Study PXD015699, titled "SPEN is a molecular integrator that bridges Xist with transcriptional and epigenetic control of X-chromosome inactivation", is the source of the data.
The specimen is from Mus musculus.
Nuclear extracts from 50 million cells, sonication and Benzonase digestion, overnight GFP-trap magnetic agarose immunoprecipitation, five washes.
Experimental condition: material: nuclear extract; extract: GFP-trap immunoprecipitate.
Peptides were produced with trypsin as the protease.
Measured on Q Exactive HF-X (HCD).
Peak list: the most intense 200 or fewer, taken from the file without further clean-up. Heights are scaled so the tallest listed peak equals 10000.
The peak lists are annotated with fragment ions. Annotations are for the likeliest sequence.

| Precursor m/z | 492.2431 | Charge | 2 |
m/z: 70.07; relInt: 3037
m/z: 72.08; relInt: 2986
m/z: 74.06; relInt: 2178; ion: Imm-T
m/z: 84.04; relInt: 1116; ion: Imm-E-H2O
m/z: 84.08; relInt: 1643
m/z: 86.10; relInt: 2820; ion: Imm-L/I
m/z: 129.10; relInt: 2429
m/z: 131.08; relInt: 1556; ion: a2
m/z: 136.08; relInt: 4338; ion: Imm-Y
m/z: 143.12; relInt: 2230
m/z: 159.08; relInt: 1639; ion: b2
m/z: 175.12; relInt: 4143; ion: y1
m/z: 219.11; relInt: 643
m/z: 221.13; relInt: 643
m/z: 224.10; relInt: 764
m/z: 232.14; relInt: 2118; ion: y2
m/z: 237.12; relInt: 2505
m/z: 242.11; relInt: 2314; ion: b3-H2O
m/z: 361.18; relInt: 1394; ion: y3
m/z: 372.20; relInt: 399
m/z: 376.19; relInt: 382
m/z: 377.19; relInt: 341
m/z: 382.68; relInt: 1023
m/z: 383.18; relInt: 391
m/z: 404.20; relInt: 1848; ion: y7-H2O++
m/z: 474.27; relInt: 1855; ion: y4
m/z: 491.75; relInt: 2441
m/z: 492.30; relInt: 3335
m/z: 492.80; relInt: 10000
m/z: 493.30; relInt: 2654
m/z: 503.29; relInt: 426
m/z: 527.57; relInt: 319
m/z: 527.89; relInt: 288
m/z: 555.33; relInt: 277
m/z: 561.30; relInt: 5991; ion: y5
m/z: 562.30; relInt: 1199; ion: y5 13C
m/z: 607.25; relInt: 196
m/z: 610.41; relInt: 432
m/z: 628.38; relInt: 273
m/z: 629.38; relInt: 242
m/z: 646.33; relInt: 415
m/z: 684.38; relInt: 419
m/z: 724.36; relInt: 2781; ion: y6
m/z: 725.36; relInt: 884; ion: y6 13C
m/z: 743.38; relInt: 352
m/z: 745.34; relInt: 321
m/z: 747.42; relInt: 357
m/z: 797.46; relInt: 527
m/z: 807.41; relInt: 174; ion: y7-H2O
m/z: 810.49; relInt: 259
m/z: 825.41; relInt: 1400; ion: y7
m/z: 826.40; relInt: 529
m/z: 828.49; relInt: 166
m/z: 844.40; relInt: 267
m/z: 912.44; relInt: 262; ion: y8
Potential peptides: {"ASTYSLEGR": "firm, 99%"}
PTMs: none; Formula: C41H66N12O16; Calculated monoisotopic mass: 982.4720 Da; Mass error: -0.3 ppm; Matched intensity: 48%; Bonds covered: 8 of 8; Species: Mus musculus; Observed mass: 982.472 Da